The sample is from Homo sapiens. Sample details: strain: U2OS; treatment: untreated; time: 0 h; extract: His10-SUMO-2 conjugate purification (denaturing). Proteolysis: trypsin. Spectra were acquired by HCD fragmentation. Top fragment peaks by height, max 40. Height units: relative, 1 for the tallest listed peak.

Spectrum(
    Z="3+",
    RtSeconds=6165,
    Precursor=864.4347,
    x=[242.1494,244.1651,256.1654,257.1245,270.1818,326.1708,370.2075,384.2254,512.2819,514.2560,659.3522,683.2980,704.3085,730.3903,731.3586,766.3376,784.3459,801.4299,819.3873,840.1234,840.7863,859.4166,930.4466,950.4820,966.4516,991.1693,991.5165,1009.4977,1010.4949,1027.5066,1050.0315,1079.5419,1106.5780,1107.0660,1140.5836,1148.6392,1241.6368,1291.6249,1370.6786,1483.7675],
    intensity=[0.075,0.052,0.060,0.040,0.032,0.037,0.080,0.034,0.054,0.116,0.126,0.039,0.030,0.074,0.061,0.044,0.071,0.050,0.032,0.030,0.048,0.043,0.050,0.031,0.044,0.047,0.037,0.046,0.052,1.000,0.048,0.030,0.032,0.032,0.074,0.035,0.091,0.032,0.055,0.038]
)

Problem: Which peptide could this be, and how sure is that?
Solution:
1. (+43.01)-VLQQFAAC(+57.02)FLETLPAQEEQTPK, probability 99%

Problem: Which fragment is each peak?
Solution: int(LQ) 242.1494, y_2 244.1651, b_2 256.1654, int(QQ) 257.1245, int(LQQ) 370.2075, b_3 384.2254, b_4 512.2819, y_9²⁺ 514.2560, b_5 659.3522, int(PAQEEQ) 683.2980, b_6 730.3903, y_6 731.3586, b_7 801.4299, y_7 859.4166, y_8 930.4466, y_9-H2O 1009.4977, y_9-H2O 13C 1010.4949, y_9 1027.5066, y_10 1140.5836, y_11 1241.6368, y_12 1370.6786, y_13 1483.7675